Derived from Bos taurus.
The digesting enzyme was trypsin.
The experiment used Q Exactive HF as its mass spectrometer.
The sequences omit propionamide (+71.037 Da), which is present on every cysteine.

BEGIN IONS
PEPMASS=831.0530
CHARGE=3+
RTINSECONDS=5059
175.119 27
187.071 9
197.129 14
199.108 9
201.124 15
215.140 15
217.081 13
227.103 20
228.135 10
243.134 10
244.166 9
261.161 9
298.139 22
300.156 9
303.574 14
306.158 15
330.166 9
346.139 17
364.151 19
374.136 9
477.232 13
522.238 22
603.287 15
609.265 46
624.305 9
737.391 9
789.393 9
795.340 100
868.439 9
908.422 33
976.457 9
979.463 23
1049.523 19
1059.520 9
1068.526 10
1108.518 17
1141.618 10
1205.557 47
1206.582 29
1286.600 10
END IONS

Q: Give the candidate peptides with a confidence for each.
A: FSEIFLGEFDTPEAIWSSEMR (confidence 99%)

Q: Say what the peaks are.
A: 175.119 y1, 306.158 y2, 522.238 y4, 609.265 y5, 795.340 y6, 908.422 y7, 979.463 y8, 1108.518 y9, 1205.557 y10, 603.287 y10^2, 364.151 b3, 477.232 b4, 624.305 b5, 737.391 b6, 1286.600 b11, 346.139 b3-H2O, 187.071 int(GE), 199.108 int(TP), 215.140 int(EI-CO), 217.081 int(SE), 227.103 int(PE), 243.134 int(EI), 261.161 int(IF), 298.139 int(PEA), 300.156 int(LGE), 330.166 int(SEI)

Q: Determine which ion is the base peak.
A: m/z 795.340 is assigned as y6, that is, the last 6 residues (WSSEMR), charge 1+.